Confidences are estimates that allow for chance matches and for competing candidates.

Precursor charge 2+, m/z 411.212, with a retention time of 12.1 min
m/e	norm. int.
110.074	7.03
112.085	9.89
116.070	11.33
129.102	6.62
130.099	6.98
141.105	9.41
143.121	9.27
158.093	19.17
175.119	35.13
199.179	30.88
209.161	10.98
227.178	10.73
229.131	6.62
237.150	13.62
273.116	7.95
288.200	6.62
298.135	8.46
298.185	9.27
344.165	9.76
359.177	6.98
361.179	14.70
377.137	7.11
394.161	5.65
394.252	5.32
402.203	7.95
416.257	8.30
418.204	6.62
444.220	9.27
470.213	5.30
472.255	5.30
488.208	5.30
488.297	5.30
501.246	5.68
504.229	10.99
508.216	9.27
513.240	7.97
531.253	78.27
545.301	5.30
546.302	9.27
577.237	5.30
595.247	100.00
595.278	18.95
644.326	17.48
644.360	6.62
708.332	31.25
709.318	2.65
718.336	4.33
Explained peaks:
m/z 175.12: y1 +R
m/z 361.18: y3 +AD
m/z 508.22: y4 +M[+15.9949]
m/z 595.25: y5 +S
m/z 298.14: y5²⁺
m/z 708.33: y6 +L
m/z 227.18: b2 +LL
m/z 158.09: y1-NH3
m/z 273.12: y2-NH3
m/z 444.22: y4-CH4SO
m/z 531.25: y5-CH4SO
m/z 577.24: y5-H2O
m/z 644.33: y6-CH4SO
m/z 209.16: b2-H2O
m/z 199.18: a2
m/z 402.20: precursor-H2O²⁺
m/z 112.09: immonium R-NH3
Peptide: LLSM[+15.9949]ADR (near certain, 99%)
Elemental formula: C33H60N10O12S; Monoisotopic mass: 820.4113 Da; Share of listed intensity explained: 64%; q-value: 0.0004; Order not fixed by the main ion series: A5-D6

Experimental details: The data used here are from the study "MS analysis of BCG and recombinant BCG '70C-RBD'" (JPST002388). Proteolysis: trypsin. Measured on TripleTOF 5600.